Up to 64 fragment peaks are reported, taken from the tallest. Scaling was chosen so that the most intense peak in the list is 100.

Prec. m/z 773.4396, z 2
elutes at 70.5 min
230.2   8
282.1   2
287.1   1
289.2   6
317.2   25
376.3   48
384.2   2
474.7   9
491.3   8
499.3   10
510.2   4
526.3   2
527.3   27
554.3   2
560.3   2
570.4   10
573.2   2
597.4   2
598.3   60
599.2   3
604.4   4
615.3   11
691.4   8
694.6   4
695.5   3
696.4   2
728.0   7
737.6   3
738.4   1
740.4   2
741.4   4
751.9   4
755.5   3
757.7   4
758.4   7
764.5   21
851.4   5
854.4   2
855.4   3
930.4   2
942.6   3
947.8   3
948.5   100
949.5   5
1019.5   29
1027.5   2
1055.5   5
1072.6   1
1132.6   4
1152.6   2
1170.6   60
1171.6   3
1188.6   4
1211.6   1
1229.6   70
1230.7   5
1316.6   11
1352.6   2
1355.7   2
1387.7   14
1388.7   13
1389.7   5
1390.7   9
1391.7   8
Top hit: [TMT6plex]-SPIAPC[Carbamidomethyl]SLDK[TMT6plex] (confidence 99%)
Modifications: a TMT 6/10/11-plex tag on the N-terminus, carbamidomethylation on C6 and a TMT 6/10/11-plex tag on K10
Molecular formula: C62[13C]8H118N14[15N]2O20S
Monoisotopic mass: 1544.8638 Da
Error: +0.5 ppm
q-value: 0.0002
Fragment assignments:
a1 289.2
b1 317.2
y1 376.3
y6(2+) 474.7
y2 491.3
a3 499.3
b3 527.3
a4 570.4
b4 598.3
b4 13C 599.2
y3 604.4
y9(2+) 615.3
y4 691.4
p-H2O(2+) 764.5
y5 851.4
b6 855.4
b7 942.6
y6 948.5
y6 13C 949.5
y7 1019.5
b8 1055.5
y8 1132.6
b9-H2O 1152.6
b9 1170.6
b9 13C 1171.6
y9-H2O 1211.6
y9 1229.6
y9 13C 1230.7

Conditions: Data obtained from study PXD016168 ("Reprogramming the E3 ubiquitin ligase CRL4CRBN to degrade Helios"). The sample was obtained from Homo sapiens. Experimental condition: run type: fraction series; strain: Jurkat; material: cells; health: T-cell acute lymphoblastic leukemia cell line; time: 4 hours; tmt channels: vehicle (DMSO) x3, ALV1 1 µM, ALV2 1 µM; fraction: 5. enzyme=trypsin. Tandem mass spectra were obtained on Orbitrap Fusion Lumos by means of CID fragmentation. Fragments were measured at unit resolution, so match them within 0.5 m/z.